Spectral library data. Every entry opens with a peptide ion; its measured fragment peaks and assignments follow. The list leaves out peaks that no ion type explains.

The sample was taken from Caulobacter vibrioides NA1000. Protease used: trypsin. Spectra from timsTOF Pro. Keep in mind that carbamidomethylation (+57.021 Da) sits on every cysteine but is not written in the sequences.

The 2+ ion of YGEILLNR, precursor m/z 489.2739
(322.135 14) (a3)
(350.131 17) (b3)
(402.251 39) (y3)
(515.331 100) (y4)
(628.412 75) (y5)
(739.451 16) (y6-H2O)
(814.480 63) (y7)
Certainty: strong

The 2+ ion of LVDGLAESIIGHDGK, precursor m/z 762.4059
(213.158 14) (b2)
(286.139 16) (internal DGL)
(319.161 19) (y3)
(385.207 13) (b4)
(438.212 9) (y4-H2O)
(456.225 16) (y4)
(470.297 55) (a5)
(495.236 9) (y5-H2O)
(498.294 7) (b5)
(513.241 100) (y5)
(589.813 8) (y12-H2O++)
(626.325 69) (y6)
(647.812 9) (y13-NH3++)
(656.332 16) (y13++)
(656.833 20) (y13++ M+1)
(739.416 12) (y7)
(826.440 63) (y8)
(955.481 89) (y9)
(1026.524 89) (y10)
(1196.637 9) (y12)
(1311.650 27) (y13)
(1523.808 93) (precursor)
Certainty: very strong